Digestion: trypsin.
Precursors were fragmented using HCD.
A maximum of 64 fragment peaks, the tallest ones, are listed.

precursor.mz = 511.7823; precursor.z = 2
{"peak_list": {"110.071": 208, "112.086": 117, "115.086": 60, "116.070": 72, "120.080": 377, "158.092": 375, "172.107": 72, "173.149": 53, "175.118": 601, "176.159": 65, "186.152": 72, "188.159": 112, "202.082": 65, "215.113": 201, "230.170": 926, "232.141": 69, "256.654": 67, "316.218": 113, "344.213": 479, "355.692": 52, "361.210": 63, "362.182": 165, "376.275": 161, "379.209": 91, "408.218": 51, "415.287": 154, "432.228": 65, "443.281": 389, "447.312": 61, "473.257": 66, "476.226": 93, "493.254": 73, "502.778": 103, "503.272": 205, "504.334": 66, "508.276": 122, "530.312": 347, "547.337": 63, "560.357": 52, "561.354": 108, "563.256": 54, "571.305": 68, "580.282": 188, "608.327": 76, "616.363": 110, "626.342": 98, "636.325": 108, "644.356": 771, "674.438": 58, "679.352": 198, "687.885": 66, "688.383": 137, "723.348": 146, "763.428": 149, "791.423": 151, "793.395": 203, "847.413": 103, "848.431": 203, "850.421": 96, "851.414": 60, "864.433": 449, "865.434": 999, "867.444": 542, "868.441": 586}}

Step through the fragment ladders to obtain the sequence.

The precursor m/z of 511.7823 at charge 2+ translates to a neutral mass of 1021.550 Da.

y-ion ladder, read starting at the C-terminus, from H2O plus a proton (19.018):
y1 175.118: +156.100 = R
y2 232.141: +57.023 = G
y3 379.209: +147.068 = F
y4 493.254: +114.045 = N
y5 580.282: +87.028 = S
y6 679.352: +99.070 = V
Delta mass, final y ion to intact peptide (MH+): 343.21 = N with the terminal +229.16

Reading from the N-terminal end, the b series starts at a proton (1.007):
b1 344.213: +343.206 = N with the terminal +229.16
b2 443.281: +99.068 = V
b3 530.312: +87.031 = S
b4 644.356: +114.044 = N
b5 791.423: +147.067 = F
Delta mass, final b ion to full peptide (MH+ minus water): 213.12 = a mass that would fit G + R, or N + V

The peptide that matches is [TMT6plex]-NVSNFGR, with a calculated mass of 1021.551 Da.

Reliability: secure, 99%
Explained peaks: 175.118 y1, 232.141 y2, 379.209 y3, 493.254 y4, 580.282 y5, 679.352 y6, 344.213 b1, 443.281 b2, 530.312 b3, 644.356 b4, 791.423 b5, 158.092 y1-NH3, 215.113 y2-NH3, 362.182 y3-NH3, 476.226 y4-NH3, 563.256 y5-NH3, 626.342 b4-H2O, 316.218 a1, 415.287 a2, 616.363 a4, 763.428 a5, 502.778 parent-H2O++, 503.272 parent-NH3++, 202.082 internal SN, 112.086 imm. R-NH3, 120.080 imm. F, 230.170 cleaved tag